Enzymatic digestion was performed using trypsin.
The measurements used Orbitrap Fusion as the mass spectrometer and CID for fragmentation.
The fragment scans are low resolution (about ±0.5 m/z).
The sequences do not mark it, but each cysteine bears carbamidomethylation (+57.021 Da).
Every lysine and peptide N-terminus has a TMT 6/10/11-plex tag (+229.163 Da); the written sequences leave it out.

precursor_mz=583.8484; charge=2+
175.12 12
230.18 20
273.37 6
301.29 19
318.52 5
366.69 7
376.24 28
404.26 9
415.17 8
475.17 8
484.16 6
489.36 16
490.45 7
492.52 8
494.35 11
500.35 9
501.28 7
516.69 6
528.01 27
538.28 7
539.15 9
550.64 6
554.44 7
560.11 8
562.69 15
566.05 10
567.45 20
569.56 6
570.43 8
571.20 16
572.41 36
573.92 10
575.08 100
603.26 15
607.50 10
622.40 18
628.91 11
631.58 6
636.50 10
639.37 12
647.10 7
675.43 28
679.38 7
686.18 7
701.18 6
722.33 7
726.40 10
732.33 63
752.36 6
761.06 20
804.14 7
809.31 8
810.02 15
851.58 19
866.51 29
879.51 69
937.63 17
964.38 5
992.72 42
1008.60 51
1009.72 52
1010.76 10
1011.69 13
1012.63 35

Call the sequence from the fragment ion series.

With m/z 583.8484 and charge 2+, the precursor has a neutral mass of 1165.682 Da.

Stepping through the y ions from the C-terminus, beginning from water plus a proton (19.018):
y1 175.12: +156.10 = R
y(n) 492.52: +317.40 = perhaps M + W (order unknown)
y(n) 639.37: +146.85 = F
y(n) 752.36: +112.99 = L/I
y(n) 809.31: +56.95 = G
y(n) 866.51: +57.20 = G
Remaining mass between the last y ion and MH+: 300.18 = A with the terminal +229.16

b series | from N-terminus | start H+ (1.007):
b1 301.29: +300.28 = A with the terminal +229.16
b(n) 415.17: +113.88 = possibly N, or G + G
b(n) 675.43: +260.26 = perhaps E + M, or F + L/I, or L/I + M(+15.99), or P + Y (order unknown)
b(n) 732.33: +56.90 = G
b(n) 879.51: +147.18 = F
b(n) 992.72: +113.21 = L/I
From the final b ion to the whole peptide (MH+ minus water): 155.96 = R

The match is AGGLFGFLR (calculated mass 1165.681 Da). Note that the steps do not separate L from I.

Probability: 99%
Peak assignments: y1 = 175.12; a1 = 273.37; b1 = 301.29; b3 = 415.17; y4 = 492.52; p-H2O++ = 575.08; y5-NH3 = 622.40; y5 = 639.37; b5 = 675.43; b6 = 732.33; y6 = 752.36; y7 = 809.31; y8 = 866.51; b7 = 879.51; b8 = 992.72